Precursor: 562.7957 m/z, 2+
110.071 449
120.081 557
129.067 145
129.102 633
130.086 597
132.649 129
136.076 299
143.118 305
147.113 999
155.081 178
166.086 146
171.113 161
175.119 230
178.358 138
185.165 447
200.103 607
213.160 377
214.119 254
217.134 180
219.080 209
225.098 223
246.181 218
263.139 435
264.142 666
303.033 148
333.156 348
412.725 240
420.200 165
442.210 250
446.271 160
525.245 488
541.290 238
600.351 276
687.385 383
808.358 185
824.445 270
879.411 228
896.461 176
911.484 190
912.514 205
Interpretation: (+43.01)-GLSHSPWAVK, probability 80%
Fragment ions:
110.071 449 immonium H
120.081 557 n/a
129.067 145 n/a
129.102 633 y1-H2O
130.086 597 y1-NH3
132.649 129 n/a
136.076 299 n/a
143.118 305 n/a
147.113 999 y1
155.081 178 n/a
166.086 146 n/a
171.113 161 n/a
175.119 230 n/a
178.358 138 n/a
185.165 447 n/a
200.103 607 n/a
213.160 377 n/a
214.119 254 b2
217.134 180 n/a
219.080 209 n/a
225.098 223 n/a
246.181 218 y2
263.139 435 n/a
264.142 666 n/a
303.033 148 n/a
333.156 348 n/a
412.725 240 y7++
420.200 165 b4-H2O
442.210 250 internal SPWA
446.271 160 n/a
525.245 488 b5
541.290 238 n/a
600.351 276 y5
687.385 383 y6
808.358 185 n/a
824.445 270 y7
879.411 228 b8
896.461 176 n/a
911.484 190 y8
912.514 205 n/a

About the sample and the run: Organism(s): Homo sapiens. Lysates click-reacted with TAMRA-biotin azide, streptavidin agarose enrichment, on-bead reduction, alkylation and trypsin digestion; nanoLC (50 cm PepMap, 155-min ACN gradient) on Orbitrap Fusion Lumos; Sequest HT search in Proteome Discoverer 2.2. The sample: strain: OSU-CLL; material: cells; treatment: alkyne-tagged analog 19; time: 2 h; extract: click-chemistry biotin azide streptavidin pull-down, tryptic digest. Proteins were proteolysed with trypsin. Mass spectrometer Orbitrap Fusion Lumos, fragmentation HCD.